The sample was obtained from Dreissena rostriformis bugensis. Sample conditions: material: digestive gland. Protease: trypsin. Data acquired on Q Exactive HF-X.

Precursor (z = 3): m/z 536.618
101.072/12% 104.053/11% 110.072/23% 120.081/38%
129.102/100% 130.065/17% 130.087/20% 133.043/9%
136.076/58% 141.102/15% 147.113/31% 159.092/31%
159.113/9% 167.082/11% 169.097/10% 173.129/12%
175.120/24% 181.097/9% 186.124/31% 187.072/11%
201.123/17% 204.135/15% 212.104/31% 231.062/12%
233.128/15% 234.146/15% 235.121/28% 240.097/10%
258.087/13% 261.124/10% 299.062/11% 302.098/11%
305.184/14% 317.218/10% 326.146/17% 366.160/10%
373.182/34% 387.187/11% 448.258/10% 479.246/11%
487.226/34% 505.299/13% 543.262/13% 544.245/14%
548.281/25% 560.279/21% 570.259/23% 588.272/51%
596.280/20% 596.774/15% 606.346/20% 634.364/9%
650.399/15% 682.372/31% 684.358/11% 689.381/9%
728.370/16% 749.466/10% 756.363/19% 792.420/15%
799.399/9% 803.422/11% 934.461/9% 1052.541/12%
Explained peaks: y1 147.11, y2 234.15, y3 305.18, y5 505.30, y6 606.35, y7 792.42, y9 1052.54, y1-H2O 129.10, y1-NH3 130.09, b2-H2O 240.10, b7-NH3 799.40, a1 101.07, immonium Y 136.08, immonium W 159.09
Possible peptides:
#1 QELGKPYWTTVASK, 99%
Modified residues: none
Chemical formula: C74H114N18O22
Intensity explained: 30%
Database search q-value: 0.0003
Protein match: non-specific serine/threonine protein kinase (DPMN_000993, A0A9D4MKL8)
Protein positions: 2624-2637
Neutral mass: 1606.832 Da